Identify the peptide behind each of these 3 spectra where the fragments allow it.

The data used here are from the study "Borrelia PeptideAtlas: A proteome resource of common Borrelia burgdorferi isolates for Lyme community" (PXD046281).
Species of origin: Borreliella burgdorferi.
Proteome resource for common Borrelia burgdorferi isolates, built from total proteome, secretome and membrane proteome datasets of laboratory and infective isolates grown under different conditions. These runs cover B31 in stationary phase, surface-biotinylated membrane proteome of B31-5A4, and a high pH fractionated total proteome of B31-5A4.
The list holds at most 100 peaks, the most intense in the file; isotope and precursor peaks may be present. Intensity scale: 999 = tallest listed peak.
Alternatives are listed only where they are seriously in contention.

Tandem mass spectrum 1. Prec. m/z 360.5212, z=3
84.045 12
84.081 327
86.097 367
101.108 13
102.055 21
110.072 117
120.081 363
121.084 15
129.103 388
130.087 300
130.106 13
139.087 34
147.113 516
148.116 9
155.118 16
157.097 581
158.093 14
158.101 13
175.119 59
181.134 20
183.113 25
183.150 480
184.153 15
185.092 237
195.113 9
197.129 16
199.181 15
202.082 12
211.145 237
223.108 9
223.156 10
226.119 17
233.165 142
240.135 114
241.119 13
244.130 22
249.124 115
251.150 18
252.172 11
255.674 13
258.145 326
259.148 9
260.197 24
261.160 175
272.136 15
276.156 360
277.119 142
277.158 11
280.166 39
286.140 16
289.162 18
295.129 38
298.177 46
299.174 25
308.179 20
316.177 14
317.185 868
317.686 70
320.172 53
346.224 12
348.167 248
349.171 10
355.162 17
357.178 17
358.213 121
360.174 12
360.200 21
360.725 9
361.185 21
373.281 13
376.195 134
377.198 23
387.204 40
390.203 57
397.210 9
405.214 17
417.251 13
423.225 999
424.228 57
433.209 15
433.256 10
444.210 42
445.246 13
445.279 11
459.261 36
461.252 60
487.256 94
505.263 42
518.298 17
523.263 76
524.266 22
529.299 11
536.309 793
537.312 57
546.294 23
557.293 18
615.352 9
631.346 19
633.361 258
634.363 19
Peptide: no reliable match
Measured neutral mass: 1078.542 Da

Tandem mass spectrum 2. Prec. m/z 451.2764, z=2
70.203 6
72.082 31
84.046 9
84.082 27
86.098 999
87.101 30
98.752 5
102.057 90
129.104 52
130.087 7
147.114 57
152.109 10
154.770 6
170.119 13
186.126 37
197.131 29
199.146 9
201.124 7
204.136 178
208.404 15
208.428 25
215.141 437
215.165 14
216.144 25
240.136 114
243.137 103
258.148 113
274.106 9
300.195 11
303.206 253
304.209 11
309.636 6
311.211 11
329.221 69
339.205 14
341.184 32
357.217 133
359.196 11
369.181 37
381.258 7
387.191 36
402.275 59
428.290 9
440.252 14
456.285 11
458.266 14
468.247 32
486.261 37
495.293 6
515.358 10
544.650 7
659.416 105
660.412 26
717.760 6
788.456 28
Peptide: none found
Measured neutral mass: 900.538 Da

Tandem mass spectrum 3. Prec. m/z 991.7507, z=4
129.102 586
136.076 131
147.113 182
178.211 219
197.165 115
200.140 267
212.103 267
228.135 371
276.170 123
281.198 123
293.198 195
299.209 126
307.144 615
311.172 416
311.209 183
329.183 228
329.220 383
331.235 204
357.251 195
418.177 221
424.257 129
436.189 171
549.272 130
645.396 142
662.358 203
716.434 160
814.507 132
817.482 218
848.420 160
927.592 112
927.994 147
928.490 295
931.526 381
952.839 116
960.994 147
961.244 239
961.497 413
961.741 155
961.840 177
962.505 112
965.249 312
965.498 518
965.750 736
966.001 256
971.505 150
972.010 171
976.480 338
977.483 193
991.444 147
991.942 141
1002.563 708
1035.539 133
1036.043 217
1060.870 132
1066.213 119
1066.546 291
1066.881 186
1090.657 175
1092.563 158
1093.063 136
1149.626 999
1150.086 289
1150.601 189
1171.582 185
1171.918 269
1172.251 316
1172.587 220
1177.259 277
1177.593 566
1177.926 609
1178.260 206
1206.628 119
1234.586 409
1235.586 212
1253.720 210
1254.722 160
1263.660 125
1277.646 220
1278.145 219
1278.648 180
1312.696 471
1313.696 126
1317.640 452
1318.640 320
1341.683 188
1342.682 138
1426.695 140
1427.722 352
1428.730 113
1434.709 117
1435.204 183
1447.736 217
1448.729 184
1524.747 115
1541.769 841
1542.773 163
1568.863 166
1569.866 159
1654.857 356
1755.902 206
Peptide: unidentified
Measured neutral mass: 3962.974 Da